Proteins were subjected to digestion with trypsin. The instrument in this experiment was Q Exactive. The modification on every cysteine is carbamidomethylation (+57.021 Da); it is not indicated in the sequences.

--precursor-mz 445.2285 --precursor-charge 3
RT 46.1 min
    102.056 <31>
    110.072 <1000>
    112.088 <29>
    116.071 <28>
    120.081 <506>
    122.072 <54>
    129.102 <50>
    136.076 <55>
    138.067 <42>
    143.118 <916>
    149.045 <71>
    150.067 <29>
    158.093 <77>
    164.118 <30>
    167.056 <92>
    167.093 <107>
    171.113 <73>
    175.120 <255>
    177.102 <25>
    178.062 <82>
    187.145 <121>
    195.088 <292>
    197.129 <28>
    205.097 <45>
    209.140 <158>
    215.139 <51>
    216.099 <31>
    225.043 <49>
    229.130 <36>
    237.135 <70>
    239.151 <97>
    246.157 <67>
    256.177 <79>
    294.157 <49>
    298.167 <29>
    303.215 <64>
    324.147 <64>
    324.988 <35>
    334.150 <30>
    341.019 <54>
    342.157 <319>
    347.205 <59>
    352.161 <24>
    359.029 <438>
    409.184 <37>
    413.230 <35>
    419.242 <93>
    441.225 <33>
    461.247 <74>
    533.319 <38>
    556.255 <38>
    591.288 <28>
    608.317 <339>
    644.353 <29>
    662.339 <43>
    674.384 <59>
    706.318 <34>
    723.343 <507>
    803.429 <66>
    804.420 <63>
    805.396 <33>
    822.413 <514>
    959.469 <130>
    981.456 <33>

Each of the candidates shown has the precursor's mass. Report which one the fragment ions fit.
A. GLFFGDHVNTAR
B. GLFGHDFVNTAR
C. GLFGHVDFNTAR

Chosen: C (GLFGHVDFNTAR). b and y ions matched: 5 for A, 7 for B and 9 for C.

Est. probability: 0.99
Peak assignments: 110.072 [imm. H], 112.088 [imm. R-NH3], 120.081 [imm. F], 143.118 [a2], 158.093 [y1-NH3], 167.093 [internal-GH-CO], 171.113 [b2], 175.120 [y1], 177.102 [internal-FG-CO], 195.088 [internal-GH], 205.097 [internal-FG], 209.140 [internal-HV-CO], 216.099 [internal-NT], 229.130 [y2-NH3], 237.135 [internal-HV], 246.157 [y2], 294.157 [internal-GHV], 342.157 [internal-FGH], 347.205 [y3], 352.161 [internal-HVD], 409.184 [internal-GHVD], 441.225 [internal-FGHV], 461.247 [y4], 591.288 [y5-NH3], 608.317 [y5], 706.318 [y6-NH3], 723.343 [y6], 822.413 [y7], 959.469 [y8]
Looks chimeric with: VRYPQLTLEELEKR (4+), giving 256.177 [b2], 303.215 [y2], 419.242 [b3], 644.353 [b5], 674.384 [y5], 803.429 [y6]